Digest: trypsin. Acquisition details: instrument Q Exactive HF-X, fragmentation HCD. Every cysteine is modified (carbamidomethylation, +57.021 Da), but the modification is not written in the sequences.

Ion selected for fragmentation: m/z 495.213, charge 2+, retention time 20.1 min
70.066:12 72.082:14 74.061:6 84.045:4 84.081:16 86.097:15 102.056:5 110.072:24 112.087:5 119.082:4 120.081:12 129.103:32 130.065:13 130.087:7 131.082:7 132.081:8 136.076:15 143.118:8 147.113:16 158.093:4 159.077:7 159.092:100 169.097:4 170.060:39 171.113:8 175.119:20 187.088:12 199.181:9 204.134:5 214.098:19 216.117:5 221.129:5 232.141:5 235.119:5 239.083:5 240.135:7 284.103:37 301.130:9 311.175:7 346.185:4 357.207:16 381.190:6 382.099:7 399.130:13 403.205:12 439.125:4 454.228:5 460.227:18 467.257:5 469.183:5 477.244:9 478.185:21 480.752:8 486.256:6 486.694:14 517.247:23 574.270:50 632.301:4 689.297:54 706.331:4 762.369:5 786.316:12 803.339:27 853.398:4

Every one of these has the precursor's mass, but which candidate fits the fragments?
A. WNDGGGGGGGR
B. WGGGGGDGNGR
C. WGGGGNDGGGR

It is A, WNDGGGGGGGR.

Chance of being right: 0.99
Assigned peaks: imm(R-NH3) (112.087) | y(1)-NH3 (158.093) | imm(W) (159.092) | y(1) (175.119) | y(2) (232.141) | b(2)-NH3 (284.103) | b(2) (301.130) | y(4) (346.185) | b(3)-NH3 (399.130) | y(5) (403.205) | y(6) (460.227) | y(7) (517.247) | y(8) (574.270) | y(9) (689.297) | y(10)-NH3 (786.316) | y(10) (803.339)